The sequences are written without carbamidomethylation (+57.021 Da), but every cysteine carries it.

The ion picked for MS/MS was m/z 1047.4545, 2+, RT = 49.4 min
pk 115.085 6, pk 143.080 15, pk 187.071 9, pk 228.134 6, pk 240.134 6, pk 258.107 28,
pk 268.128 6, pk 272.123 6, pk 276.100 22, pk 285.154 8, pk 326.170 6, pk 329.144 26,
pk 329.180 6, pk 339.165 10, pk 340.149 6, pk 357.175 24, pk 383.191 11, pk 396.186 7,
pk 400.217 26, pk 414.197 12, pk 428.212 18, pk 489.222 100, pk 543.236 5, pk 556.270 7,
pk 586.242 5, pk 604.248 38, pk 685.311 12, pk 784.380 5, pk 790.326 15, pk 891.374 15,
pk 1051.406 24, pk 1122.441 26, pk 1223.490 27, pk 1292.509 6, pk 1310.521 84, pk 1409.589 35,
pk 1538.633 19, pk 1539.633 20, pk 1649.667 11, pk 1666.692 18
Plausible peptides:
* AAEGVQEVSTACTWN(deam)GRPC 99%
Mods: deamidation on N15
Chemical formula: C85H132N26O32S2
Precursor error: +0.1 ppm
Intensity explained: 92%
Protein: Alpha-1-syntrophin (SNTA1, Q13424)
Position in protein: 403-421
Observed mass: 2092.894 Da
Interpreted peaks:
276.100 y_2 +PC
489.222 y_4 +GR
604.248 y_5 +N(deam)
790.326 y_6 +W
891.374 y_7 +T
1051.406 y_8 +C
1122.441 y_9 +A
1223.490 y_10 +T
1310.521 y_11 +S
1409.589 y_12 +V
1538.633 y_13 +E
1666.692 y_14 +Q
143.080 b_2 +AA
272.123 b_3 +E
329.144 b_4 +G
428.212 b_5 +V
556.270 b_6 +Q
685.311 b_7 +E
784.380 b_8 +V
1292.509 y_11-H2O
1649.667 y_14-NH3
115.085 a_2
400.217 a_5
187.071 int. EG
228.134 int. VQ
258.107 int. QE
285.154 int. GVQ
339.165 int. VQE-H2O
357.175 int. VQE
414.197 int. EGVQ
1539.633 y_13 iso1

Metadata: organism=Homo sapiens. Sample conditions: clinical group: histologically normal; time: adult; material: heart; extract: SDS-PAGE gel protein fractionation; method: gel fractionation, LTQ Orbitrap Elite; fraction: 12. Fragmentation by HCD.